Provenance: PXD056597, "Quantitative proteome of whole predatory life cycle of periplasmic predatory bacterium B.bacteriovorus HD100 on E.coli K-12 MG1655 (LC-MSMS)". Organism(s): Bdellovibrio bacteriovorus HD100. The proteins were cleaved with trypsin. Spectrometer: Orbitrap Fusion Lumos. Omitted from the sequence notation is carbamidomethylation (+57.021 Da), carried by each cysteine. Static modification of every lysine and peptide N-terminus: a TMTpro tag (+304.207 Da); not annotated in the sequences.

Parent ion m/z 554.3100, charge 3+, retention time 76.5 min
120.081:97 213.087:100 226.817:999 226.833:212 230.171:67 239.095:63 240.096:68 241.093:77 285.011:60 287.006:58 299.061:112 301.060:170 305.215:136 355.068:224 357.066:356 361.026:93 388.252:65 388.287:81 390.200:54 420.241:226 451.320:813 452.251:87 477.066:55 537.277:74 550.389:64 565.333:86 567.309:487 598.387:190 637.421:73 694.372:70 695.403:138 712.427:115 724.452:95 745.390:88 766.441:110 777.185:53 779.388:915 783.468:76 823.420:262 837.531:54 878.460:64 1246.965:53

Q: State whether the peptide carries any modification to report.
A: No, none.

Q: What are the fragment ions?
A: y1 +K (451.320), y2 +F (598.387), y3 +N (712.427), y4 +A (783.468), b1 +D (420.241), b2 +F (567.309), b4 +PD (779.388), b5 +V (878.460), y3-NH3 (695.403), y4-NH3 (766.441), PD internal (213.087), immonium F (120.081), tag ion (305.215)

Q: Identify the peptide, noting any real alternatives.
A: DFPDVANFK [firm, 99%]

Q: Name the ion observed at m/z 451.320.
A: What appears at m/z 451.320 is y1, namely the last residue (K), charge 1+.